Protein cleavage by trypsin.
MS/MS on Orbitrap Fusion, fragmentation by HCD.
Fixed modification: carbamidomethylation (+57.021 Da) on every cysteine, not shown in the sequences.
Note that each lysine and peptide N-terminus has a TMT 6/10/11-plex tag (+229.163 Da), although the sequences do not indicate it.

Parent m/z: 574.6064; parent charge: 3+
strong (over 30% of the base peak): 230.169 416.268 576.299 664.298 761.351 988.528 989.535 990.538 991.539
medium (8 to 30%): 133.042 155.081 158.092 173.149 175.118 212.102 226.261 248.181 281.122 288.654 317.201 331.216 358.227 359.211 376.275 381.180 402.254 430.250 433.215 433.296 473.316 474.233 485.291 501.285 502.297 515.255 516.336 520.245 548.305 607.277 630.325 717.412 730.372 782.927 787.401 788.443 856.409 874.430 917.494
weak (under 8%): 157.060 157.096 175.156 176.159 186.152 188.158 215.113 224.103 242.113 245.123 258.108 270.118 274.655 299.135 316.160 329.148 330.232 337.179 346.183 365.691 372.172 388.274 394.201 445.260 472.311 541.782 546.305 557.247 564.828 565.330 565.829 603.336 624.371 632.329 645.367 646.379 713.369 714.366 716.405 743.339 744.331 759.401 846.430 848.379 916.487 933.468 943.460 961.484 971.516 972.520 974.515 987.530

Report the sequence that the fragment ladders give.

The precursor sits at m/z 574.6064 with charge 3+, so the neutral mass is 1720.797 Da.

y ions: C-terminus first, starting mass water plus a proton (19.018):
y1 175.118: +156.100 = R
y(n) 346.183: +171.065 = a mass that would fit G + N
y(n) 433.215: +87.032 = S
y(n) 520.245: +87.030 = S
y(n) 607.277: +87.032 = S
y(n) 664.298: +57.021 = G
y(n) 761.351: +97.053 = P
y(n) 848.379: +87.028 = S
From the last y ion up to MH+: 873.43 = an open gap

b ladder from the N-terminus, baseline proton = 1.007:
b1 317.201: +316.194 = S with the terminal +229.16
b2 416.268: +99.067 = V
b3 576.299: +160.031 = C(+57.02)
b5 730.372: +154.073 = a mass that would fit G + P
b6 787.401: +57.029 = G
b7 874.430: +87.029 = S

These steps get as far as SVC(154.073 Da)GSSPGSSS(171.065 Da)R, leaving the gaps open.

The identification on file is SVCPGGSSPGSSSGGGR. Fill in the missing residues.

PG accounts for the 154.073 gap (calc. 154.074).
GGG accounts for the 171.065 gap (calc. 171.064).
Peptide mass: 1720.800 Da (calculated).

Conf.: confident, 99%
Identified fragments: [(133.042, "C(cam) immonium"), (158.092, "y(1)-NH3"), (175.118, "y(1)"), (212.102, "internal-PGG"), (215.113, "y(2)-NH3"), (224.103, "internal-SPG-H2O"), (230.169, "intact tag"), (242.113, "internal-SPG"), (299.135, "internal-PGGS"), (317.201, "b(1)"), (346.183, "y(4)"), (372.172, "y(9)-H2O++"), (381.180, "y(9)++"), (388.274, "a(2)"), (416.268, "b(2)"), (433.215, "y(5)"), (520.245, "y(6)"), (548.305, "a(3)"), (576.299, "b(3)"), (607.277, "y(7)"), (664.298, "y(8)"), (730.372, "b(5)"), (743.339, "y(9)-H2O"), (744.331, "y(9)-NH3"), (759.401, "a(6)"), (761.351, "y(9)"), (787.401, "b(6)"), (846.430, "a(7)"), (848.379, "y(10)"), (856.409, "b(7)-H2O"), (874.430, "b(7)")]